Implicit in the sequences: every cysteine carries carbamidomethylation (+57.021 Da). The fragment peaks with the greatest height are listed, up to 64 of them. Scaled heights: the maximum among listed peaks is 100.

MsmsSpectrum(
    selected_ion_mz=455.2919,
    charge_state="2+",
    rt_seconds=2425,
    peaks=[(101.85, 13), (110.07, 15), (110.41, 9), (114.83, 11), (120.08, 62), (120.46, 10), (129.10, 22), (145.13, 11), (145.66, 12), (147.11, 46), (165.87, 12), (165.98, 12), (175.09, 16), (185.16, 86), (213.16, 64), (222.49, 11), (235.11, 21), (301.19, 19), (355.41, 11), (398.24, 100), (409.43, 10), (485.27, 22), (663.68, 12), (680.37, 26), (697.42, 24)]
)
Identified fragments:
ion	m/z
y4	398.24
a2	185.16
b2	213.16
y1	147.11
y7	697.42
y5	485.27
y1-H2O	129.10
y3	301.19
Candidates: {"IVLVSPPGK": "very strong, 99%"}
Mods: none | Elemental formula: C43H76N10O11 | Calculated mass: 908.5695 Da | Explained intensity: 58% | Protein: Histidinol dehydrogenase (hisD, A0AAP4DHD3) | Residues: 150-158 | Taxon: Bacillus amyloliquefaciens | Precursor neutral mass: 908.569 Da | Order taken from the database: I1-V2, L3-V4, P7-G8

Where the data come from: The sample was sourced from Bacillus amyloliquefaciens. Sample conditions: strain: Ba168 (CGMCC 6462); material: culture supernatant proteins; medium: inorganic nitrogen medium (glucose, ammonium sulfate); time: 72 h; extract: ammonium sulfate precipitate, tryptic digest. Enzyme used for proteolysis: trypsin. Measured on Q Exactive.